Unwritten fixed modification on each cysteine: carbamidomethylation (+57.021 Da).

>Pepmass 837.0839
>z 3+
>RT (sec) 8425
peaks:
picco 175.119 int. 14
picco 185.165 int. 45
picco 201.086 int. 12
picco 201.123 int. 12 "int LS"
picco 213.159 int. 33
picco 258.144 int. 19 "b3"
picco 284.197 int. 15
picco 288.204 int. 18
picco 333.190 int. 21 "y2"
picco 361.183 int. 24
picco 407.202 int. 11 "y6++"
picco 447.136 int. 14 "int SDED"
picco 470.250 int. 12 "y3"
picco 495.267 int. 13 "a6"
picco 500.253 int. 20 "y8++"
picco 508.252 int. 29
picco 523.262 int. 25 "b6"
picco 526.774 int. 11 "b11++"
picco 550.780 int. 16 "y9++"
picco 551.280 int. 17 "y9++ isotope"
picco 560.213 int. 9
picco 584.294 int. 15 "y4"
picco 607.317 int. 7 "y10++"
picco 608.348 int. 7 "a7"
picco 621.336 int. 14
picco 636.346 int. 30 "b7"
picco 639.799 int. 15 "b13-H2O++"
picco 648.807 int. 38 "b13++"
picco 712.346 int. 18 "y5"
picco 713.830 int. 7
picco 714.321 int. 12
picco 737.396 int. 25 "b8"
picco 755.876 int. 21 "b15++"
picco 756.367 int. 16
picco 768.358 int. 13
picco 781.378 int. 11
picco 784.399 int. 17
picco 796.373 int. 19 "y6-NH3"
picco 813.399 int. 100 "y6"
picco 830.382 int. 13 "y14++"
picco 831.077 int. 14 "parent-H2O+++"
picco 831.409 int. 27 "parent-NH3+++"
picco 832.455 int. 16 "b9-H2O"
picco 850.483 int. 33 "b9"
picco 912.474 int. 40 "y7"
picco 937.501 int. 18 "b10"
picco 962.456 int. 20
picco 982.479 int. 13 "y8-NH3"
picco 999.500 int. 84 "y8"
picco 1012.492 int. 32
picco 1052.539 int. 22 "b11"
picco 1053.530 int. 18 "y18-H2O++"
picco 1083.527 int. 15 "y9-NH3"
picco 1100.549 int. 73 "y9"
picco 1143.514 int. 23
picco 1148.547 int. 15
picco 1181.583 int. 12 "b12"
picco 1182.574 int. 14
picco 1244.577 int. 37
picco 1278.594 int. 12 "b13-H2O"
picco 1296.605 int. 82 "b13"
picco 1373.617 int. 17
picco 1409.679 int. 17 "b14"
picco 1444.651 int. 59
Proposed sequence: SGLAGHLTLSDEDLTSVTQNHWK - high
Mods: none | Formula: C108H169N31O38 | Calculated monoisotopic mass: 2508.2245 Da | Precursor mass error: +2.1 ppm | Matched intensity: 66% | Cleavages seen: 17 of 22 | Protein: Plexin-B3 (PLXNB3, Q9ULL4) | Residues: 1580-1602 | Species: Homo sapiens | Neutral mass: 2508.230 Da | Stretches of unproven order: S1-L3, A4-H6, W22-K23

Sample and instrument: Source organism: Homo sapiens. Experimental condition: material: peripheral blood mononuclear cell nuclear extract; treatment: none (nuclear proteome); extract: nuclear extract, FASP digest; method: label-free, SAX fractionation; fraction: SAX pH 4. Digestion of the proteins employed trypsin. MS2 fragmentation method: HCD.